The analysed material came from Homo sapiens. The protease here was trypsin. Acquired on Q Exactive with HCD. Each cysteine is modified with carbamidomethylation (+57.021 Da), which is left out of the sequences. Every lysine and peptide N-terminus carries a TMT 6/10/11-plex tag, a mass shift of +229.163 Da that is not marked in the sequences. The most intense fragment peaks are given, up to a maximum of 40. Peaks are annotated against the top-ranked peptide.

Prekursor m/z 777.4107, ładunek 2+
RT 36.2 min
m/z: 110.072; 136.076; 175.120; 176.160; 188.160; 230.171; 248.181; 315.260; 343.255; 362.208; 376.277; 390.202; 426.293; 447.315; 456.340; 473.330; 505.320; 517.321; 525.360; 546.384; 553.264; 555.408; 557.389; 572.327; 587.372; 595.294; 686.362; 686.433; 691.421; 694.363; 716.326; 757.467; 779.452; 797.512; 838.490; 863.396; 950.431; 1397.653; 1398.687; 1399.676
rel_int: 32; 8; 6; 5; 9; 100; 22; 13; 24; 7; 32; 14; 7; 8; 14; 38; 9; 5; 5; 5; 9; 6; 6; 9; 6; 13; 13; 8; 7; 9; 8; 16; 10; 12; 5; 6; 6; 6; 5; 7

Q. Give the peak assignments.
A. y1 at 376.277; y2 at 505.320; y4 at 691.421; y5 at 838.490; b1 at 390.202; b2 at 553.264; b3 at 716.326; b4 at 863.396; b5 at 950.431; a1 at 362.208; immonium Y at 136.076; intact tag at 230.171

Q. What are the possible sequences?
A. CYYFSVEK
How sure: 99%